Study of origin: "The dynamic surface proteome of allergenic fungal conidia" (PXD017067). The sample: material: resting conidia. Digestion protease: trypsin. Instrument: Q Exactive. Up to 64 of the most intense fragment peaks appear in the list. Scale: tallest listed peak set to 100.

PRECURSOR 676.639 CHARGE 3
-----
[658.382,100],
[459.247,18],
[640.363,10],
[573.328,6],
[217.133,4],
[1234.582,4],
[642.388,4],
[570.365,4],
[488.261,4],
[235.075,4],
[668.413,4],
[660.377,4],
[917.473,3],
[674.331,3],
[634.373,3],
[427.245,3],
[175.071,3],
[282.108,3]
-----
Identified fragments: 175.071 (a2); 282.108 (b3-18); 427.245 (y8-64^2+); 459.247 (y8^2+); 488.261 (internal-IRAM[+15.9949]); 634.373 (y5); 674.331 (y12^2+); 917.473 (y8); 1234.582 (y11)
Rank 1: DSPFSM[+15.9949]ISDDPADIRAM[+15.9949]K
Estimated probability: 0.60
Next best: none in contention
Neutral mass: 2026.895 Da